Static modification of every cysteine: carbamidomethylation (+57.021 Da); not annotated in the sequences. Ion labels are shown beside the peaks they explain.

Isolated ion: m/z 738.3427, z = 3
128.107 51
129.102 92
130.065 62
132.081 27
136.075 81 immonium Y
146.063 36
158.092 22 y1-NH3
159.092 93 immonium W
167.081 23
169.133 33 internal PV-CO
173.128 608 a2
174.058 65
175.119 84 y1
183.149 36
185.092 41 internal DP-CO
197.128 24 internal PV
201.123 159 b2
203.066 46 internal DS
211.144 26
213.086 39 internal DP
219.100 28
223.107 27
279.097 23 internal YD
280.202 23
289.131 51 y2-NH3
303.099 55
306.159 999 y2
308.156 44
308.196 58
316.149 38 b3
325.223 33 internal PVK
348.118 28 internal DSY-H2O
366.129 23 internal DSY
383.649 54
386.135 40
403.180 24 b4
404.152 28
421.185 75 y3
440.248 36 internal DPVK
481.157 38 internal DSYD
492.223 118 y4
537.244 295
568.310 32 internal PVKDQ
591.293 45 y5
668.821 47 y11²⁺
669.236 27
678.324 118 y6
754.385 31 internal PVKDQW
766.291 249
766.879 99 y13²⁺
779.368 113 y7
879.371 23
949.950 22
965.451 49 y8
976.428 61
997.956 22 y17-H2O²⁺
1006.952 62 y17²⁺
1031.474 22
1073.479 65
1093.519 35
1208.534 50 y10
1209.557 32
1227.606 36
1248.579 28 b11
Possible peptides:
1. TVDSYDPVKDQWTSVAN(deam)MR: confident
Modifications: deamidation on N17 | Chemical formula: C95H145N25O34S | Calculated monoisotopic mass: 2212.0106 Da | Precursor error: -2.0 ppm | Source protein: Kelch-like protein 2 (KLHL2, O95198) | Residues: 369-387 | Order taken from the database: T1-V2, Y5-D6, P7-V8, D10-Q11

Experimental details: Species: Homo sapiens. The proteins underwent trypsin digestion. Fragmentation was carried out by HCD.